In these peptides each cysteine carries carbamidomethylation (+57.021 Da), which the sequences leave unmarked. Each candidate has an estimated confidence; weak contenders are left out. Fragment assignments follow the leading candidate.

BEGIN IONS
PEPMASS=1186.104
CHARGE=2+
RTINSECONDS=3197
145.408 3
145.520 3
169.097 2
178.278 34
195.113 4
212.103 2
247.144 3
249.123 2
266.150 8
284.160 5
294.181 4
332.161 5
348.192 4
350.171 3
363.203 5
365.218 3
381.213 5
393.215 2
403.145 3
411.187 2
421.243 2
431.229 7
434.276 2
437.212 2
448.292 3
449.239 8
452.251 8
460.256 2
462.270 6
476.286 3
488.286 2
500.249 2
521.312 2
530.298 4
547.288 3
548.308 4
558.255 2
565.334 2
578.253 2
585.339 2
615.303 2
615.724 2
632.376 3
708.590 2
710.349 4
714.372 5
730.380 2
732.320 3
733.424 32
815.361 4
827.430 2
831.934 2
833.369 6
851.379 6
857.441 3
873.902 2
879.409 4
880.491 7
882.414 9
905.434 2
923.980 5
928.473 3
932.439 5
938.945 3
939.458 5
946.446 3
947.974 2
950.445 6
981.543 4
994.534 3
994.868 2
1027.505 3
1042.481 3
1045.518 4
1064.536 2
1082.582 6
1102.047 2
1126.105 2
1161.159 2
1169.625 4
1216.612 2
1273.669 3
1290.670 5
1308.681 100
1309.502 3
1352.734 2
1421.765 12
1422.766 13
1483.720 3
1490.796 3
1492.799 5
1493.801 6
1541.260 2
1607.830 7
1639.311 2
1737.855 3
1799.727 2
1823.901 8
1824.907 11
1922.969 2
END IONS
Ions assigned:
m/z 294.181: y2
m/z 381.213: y3
m/z 452.251: y4
m/z 565.334: y5
m/z 733.424: y7
m/z 880.491: y8
m/z 981.543: y9
m/z 1082.582: y10
m/z 1308.681: y12
m/z 1421.765: y13
m/z 1492.799: y14
m/z 1607.830: y15
m/z 1823.901: y17
m/z 1922.969: y18
m/z 449.239: b4
m/z 548.308: b5
m/z 879.409: b8
m/z 950.445: b9
m/z 363.203: y3-H2O
m/z 1290.670: y12-H2O
m/z 284.160: b3-H2O
m/z 431.229: b4-H2O
m/z 530.298: b5-H2O
m/z 932.439: b9-H2O
m/z 1045.518: b10-H2O
m/z 421.243: a4
m/z 169.097: int(PA)
m/z 247.144: int(FV)
m/z 249.123: int(TF)
m/z 332.161: int(TTF-H2O)
m/z 348.192: int(TFV)
m/z 350.171: int(TTF)
m/z 403.145: int(SEDA)
m/z 1422.766: y13 isotope
m/z 1493.801: y14 isotope
m/z 1824.907: y17 isotope
Possible identities:
* VTTFVSEDALPETTFPALASFK	99%
Modifications: none | Theoretical neutral mass: 2370.1995 Da | Intensity explained: 58% | Bonds covered: 14 of 21 | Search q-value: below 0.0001 | Observed mass: 2370.193 Da

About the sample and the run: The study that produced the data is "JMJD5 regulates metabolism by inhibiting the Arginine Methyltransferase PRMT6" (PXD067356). The study's record names Homo sapiens and Mus musculus. Recorded for this sample: genotype: JMJD5 catalytically dead mutant. Proteolysis: trypsin. For these measurements the instrument was Orbitrap Fusion Lumos and fragmentation was done by HCD.